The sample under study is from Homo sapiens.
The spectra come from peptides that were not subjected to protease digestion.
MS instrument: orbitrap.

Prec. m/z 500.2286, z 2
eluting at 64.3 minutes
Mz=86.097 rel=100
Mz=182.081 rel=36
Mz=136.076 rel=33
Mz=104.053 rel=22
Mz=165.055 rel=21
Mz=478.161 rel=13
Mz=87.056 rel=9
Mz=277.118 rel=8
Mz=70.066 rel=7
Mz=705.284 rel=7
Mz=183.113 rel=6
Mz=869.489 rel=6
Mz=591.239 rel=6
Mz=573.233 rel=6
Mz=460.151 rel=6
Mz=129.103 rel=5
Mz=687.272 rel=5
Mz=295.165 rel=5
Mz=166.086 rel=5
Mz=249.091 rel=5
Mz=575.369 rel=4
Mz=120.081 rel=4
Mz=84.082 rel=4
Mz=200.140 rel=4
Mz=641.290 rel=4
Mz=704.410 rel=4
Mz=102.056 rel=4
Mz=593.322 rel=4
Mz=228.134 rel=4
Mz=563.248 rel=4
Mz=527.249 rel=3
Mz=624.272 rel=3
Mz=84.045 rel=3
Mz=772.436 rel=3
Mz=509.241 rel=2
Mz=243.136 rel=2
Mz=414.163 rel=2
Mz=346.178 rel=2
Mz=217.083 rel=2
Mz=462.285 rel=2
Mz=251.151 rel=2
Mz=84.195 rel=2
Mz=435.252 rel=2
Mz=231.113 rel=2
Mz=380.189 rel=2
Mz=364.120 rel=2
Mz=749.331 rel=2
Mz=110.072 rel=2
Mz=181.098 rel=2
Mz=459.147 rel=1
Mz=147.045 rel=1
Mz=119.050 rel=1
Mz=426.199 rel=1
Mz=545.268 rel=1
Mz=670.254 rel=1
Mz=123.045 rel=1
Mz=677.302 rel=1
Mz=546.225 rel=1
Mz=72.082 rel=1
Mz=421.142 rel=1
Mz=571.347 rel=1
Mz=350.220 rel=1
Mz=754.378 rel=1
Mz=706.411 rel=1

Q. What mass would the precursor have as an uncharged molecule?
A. Taking the proton mass 1.00728 off the m/z and then multiplying by 2 gives 998.443 Da.

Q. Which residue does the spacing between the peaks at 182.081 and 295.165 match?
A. The separation is 113.084, consistent with leucine or isoleucine (L/I) at residue mass 113.084.

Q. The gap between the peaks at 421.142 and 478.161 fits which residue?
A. The residue mass of glycine (G) is 57.021, which matches the gap of 57.019.

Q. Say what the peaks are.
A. y1 at 182.08 | y2 at 295.17 | b2 at 249.09 | b3 at 364.12 | b4 at 421.14 | b5 at 478.16 | b6 at 591.24 | b7 at 705.28 | b5-CH4SO at 414.16 | b5-H2O at 460.15 | b6-CH4SO at 527.25 | b6-H2O at 573.23 | b7-CH4SO at 641.29 | b7-H2O at 687.27 | b8-CH4SO at 754.38 | a6 at 563.25 | internal LN-CO at 200.14 | internal TD at 217.08 | internal LN at 228.13 | L/I immonium at 86.10 | N immonium at 87.06 | M immonium at 104.05 | Y immonium at 136.08

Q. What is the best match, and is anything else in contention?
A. M[Oxidation]TDGGLNLY
How sure: 99%
Probable co-eluting peptide: MPKVHIEF/2 at m/z 500.77, with y1 at 166.09 | b5 at 593.32 | b6 at 706.41 | y6 at 772.44 | y7 at 869.49